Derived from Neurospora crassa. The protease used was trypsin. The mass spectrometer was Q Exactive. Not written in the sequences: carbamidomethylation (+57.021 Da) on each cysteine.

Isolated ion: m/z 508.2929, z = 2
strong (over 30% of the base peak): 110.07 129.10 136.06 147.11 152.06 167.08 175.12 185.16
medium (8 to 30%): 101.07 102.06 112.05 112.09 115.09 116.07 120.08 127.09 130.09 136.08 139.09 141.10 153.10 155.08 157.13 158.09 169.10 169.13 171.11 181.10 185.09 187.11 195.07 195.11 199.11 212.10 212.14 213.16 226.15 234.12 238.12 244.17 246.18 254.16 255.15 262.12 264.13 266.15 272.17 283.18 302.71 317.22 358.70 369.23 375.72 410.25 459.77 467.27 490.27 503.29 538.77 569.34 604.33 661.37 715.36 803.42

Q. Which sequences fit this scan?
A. VLAQTGEAVK, probability 0.99

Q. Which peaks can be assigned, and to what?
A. 129.10 (y1-H2O+), 185.16 (a2+), 147.11 (y1+), 130.09 (y1-NH3+), 213.16 (b2+), 803.42 (y8+), 101.07 (imm(Q)), 604.33 (y6+), 503.29 (y5+), 317.22 (y3+), 102.06 (imm(E)), 715.36 (y7-NH3+), 246.18 (y2+)

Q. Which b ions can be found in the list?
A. b2.

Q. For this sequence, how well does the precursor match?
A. The theoretical value, m/z 508.2928, yields a relative error of +0.3 ppm.

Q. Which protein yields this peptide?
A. Phosphoribosylformylglycinamidine cyclo-ligase (NCU00177, Q7RXB0), residues 670 to 679.

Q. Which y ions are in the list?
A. y1, y2, y3, y5, y6 and y8.